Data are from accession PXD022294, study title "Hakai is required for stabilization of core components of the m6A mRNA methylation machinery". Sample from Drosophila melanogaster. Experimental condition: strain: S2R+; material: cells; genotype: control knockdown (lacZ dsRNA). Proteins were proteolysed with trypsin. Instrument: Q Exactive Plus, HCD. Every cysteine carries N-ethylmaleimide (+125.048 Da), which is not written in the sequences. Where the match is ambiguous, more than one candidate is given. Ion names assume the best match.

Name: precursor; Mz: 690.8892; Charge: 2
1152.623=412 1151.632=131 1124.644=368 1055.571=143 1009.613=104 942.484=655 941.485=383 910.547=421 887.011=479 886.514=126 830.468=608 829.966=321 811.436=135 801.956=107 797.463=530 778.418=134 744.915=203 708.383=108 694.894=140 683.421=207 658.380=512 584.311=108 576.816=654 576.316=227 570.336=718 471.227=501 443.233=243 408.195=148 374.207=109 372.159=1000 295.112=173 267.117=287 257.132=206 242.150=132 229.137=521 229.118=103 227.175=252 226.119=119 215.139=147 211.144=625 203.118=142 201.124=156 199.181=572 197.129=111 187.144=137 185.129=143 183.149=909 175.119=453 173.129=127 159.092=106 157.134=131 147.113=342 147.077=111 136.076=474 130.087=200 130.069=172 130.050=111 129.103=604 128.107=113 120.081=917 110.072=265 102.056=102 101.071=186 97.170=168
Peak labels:
ion	m/z
b3	372.159
y5	570.336
y7	797.463
a2	229.137
b4	471.227
y1	175.119
y8	910.547
y10	1124.644
a4	443.233
y6	683.421
b2	257.132
Q immonium	101.071
b7	811.436
b5	584.311
y9	1009.613
Peptide: [+26.0157]-VMDVLNIPAVQR
ID confidence: 0.85
Not ruled out: -
PTMs: an acetaldehyde adduct on the N-terminus; Mass error: +3.1 ppm; Intensity explained: 30%; Backbone bonds with an ion: 7 of 11; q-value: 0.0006; Protein's organism: Drosophila melanogaster; Neutral mass: 1379.764 Da